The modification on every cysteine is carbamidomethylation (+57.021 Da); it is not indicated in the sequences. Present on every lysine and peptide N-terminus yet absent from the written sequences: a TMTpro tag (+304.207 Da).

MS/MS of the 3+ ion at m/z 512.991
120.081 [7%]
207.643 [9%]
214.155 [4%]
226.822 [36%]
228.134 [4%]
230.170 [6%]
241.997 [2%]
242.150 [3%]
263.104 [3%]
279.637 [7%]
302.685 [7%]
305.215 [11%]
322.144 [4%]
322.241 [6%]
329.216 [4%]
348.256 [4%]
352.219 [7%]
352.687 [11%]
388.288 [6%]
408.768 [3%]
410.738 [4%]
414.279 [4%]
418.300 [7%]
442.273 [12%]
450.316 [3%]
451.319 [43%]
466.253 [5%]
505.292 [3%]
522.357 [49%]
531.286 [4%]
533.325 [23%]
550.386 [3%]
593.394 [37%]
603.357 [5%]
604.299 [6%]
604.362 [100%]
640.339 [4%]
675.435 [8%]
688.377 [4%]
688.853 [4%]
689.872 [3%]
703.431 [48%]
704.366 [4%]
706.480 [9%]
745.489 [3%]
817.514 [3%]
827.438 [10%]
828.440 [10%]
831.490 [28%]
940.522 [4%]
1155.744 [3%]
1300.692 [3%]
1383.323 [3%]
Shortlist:
- IDAVQLAAK: 0.50
- IDAVQIAAK: 0.50
Mass alone cannot separate the I and L versions.
Neutral mass: 1535.951 Da
Matched peaks (first sequence): 214.155 -> int. QL-CO | 228.134 -> int. VQ | 242.150 -> int. QL | 305.215 -> whole tag | 418.300 -> b1 | 451.319 -> y1 | 522.357 -> y2 | 533.325 -> b2 | 593.394 -> y3 | 604.362 -> b3 | 675.435 -> a4 | 703.431 -> b4 | 706.480 -> y4 | 817.514 -> y5-NH3 | 831.490 -> b5

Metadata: Proteins were subjected to digestion with trypsin. Run on Orbitrap Fusion Lumos.